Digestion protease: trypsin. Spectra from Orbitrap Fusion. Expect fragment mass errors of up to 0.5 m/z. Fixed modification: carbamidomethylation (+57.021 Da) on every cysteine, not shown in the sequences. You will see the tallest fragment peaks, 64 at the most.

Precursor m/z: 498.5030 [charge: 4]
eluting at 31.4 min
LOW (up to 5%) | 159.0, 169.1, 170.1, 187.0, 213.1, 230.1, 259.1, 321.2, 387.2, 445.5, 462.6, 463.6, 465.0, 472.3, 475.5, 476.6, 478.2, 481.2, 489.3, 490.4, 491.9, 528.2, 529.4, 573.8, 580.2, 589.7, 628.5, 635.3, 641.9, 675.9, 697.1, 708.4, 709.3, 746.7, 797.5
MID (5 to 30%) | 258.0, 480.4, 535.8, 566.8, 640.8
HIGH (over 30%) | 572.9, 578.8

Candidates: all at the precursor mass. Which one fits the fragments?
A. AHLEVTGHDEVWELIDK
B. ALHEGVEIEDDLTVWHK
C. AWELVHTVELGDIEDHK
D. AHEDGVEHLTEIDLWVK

C, AWELVHTVELGDIEDHK.

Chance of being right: 99%
Peak identities: y5++ at 321.2, y8++ at 463.6, y11++ at 628.5, y12+++ at 465.0, y14+++ at 535.8, y15+++ at 578.8, y16+++ at 640.8, b2+ at 258.0, y15-H2O+++ at 572.9, a2+ at 230.1